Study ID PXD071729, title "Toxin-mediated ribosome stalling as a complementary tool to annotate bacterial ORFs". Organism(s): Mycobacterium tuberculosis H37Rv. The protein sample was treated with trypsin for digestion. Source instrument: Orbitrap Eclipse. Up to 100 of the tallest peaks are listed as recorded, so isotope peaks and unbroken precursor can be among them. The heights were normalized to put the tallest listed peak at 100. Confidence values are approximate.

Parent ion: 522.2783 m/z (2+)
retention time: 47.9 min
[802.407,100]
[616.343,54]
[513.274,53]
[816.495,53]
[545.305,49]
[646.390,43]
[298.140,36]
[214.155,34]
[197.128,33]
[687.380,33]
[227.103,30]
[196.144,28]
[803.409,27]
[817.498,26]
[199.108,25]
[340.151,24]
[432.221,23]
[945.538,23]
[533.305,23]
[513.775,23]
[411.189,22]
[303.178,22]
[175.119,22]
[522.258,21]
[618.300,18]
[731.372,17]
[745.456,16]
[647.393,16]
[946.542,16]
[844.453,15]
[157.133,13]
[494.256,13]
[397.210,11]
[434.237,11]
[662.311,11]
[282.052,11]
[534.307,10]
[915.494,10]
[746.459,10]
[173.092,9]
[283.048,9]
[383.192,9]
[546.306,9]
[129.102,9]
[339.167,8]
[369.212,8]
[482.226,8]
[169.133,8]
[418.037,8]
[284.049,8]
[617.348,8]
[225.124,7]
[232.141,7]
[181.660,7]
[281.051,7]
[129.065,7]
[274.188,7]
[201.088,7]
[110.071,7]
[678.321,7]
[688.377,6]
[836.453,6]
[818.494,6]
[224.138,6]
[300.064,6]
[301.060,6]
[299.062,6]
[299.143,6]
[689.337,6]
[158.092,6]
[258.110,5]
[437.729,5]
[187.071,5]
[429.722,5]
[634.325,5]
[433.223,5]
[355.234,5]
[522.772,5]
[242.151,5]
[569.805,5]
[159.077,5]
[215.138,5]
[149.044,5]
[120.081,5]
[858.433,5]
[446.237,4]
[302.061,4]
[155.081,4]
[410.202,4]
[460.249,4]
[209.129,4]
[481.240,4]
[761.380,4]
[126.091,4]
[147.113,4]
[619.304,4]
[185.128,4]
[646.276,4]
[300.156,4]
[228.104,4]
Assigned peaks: 175.119 y1, 232.141 y2, 303.178 y3, 432.221 y4, 545.305 y5, 616.343 y6, 687.380 y7, 802.407 y8, 915.494 y9, 242.151 b2, 158.092 y1-NH3, 224.138 b2-H2O, 225.124 b2-NH3, 339.167 b3-H2O, 340.151 b3-NH3, 410.202 b4-H2O, 411.189 b4-NH3, 481.240 b5-H2O, 482.226 b5-NH3, 214.155 a2, 513.274 precursor-H2O 2+, 129.065 int AG, 157.133 int AL-CO, 159.077 int DA-CO, 173.092 int EA-CO, 185.128 int AL, 187.071 int DA, 201.088 int EA, 258.110 int DAA, 300.156 int IDA, 433.223 y4 isotope, 513.775 precursor-H2O 2+ isotope, 546.306 y5 isotope, 617.348 y6 isotope, 803.409 y8 isotope
Call: QIDAALEAGR - 99%
Modified residues: none | Formula: C43H74N14O16 | Calculated mass: 1042.5407 Da | Share of listed intensity explained: 46% | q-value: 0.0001 | Species: Mycobacterium tuberculosis
Probably co-isolated: PEAVIVSTAR/2 at m/z 521.80, with 227.103 b2, 298.140 b3, 397.210 b4, 434.237 y4, 533.305 y5, 646.390 y6, 745.456 y7, 816.495 y8, 945.538 y9